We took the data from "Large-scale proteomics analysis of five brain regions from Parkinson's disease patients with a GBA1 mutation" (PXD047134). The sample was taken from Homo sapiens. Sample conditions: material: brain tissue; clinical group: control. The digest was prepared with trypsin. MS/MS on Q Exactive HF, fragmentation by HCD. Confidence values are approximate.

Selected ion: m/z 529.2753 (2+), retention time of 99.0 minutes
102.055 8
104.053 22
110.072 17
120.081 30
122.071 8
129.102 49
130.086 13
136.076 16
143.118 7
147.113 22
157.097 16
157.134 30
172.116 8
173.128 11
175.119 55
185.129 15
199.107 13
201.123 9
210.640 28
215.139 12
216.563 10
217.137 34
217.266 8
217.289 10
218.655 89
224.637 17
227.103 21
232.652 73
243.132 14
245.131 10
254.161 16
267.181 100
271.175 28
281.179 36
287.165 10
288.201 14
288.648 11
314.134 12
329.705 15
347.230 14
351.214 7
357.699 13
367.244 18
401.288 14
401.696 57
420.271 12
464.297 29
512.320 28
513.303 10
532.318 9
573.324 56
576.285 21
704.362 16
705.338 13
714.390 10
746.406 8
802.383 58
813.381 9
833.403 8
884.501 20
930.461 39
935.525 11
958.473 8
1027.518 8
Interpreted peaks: 175.119 y1 +R; 576.285 y4 +HTY; 288.648 y4++; 802.383 y6 +PE; 401.696 y6++; 958.473 y8 +GV; 157.097 b2 +VG; 129.102 a2; 102.055 imm. E; 110.072 imm. H; 136.076 imm. Y
Top candidate: VGVPEHTYR
Confidence in the match: confident
Calculated monoisotopic mass: 1056.5352 Da; Mass error: +0.8 ppm; Backbone bonds with an ion: 5 of 8; Protein: Thy-1 membrane glycoprotein (THY1, P04216); Location: 67-75; Observed mass: 1056.536 Da; Cleavage: one end was not made by the enzyme